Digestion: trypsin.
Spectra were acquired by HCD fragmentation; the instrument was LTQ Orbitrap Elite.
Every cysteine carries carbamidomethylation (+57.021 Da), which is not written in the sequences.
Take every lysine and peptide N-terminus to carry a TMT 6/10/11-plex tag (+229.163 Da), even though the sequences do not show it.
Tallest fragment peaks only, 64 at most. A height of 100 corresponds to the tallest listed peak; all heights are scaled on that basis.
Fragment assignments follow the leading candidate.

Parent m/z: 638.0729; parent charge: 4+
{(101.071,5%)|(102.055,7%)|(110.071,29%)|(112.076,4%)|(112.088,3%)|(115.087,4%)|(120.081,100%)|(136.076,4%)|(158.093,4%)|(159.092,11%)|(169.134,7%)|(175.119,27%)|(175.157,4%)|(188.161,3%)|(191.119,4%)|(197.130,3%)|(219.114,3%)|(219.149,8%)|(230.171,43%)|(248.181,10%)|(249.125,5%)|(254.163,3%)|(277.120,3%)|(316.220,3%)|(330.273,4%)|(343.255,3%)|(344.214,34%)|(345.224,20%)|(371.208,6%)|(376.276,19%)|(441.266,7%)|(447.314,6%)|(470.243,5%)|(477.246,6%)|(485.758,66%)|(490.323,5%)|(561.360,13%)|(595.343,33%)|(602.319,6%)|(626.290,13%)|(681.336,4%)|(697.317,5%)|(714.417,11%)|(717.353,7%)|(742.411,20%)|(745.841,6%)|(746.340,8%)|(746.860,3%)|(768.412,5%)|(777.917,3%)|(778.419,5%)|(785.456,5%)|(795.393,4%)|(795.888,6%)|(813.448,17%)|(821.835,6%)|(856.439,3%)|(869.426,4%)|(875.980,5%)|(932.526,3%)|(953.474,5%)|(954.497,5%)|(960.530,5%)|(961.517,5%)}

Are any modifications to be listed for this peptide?
Nope.

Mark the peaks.
120.08 [immonium F]; 485.76 [y9 2+]; 230.17 [tag ion]; 344.21 [b1]; 595.34 [b4]; 175.12 [y1]; 742.41 [b5]; 345.22 [y3]; 813.45 [b6]; 626.29 [PRDAAD internal]; 714.42 [a5]; 746.34 [y13 2+ 13C]; 102.06 [immonium E]; 717.35 [y7]; 441.27 [b2]; 795.89 [y14 2+ 13C]; 477.25 [y9-NH3 2+]; 745.84 [y13 2+]; 602.32 [y6]; 953.47 [y9-NH3]; 249.13 [EF-CO internal]; 785.46 [a6]; 470.24 [PPGFA internal]; 795.39 [y14 2+]; 191.12 [FA-CO internal]; 681.34 [y12 2+]; 158.09 [y1-NH3]; 112.09 [immonium R-NH3]; 219.11 [FA internal]; 316.22 [a1]; 254.16 [PR internal]; 277.12 [EF internal]; 856.44 [y8-NH3]

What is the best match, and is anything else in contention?
NPPGFAFVEFEDPRDAADAVR
Estimated confidence: high

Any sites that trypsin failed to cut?
After R14; 1 in total.

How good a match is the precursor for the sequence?
Theoretical m/z = 638.0710, thus error = +3.0 ppm.

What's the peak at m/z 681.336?
m/z 681.336 represents y12 2+, namely the last 12 residues (FEDPRDAADAVR), charge 2+.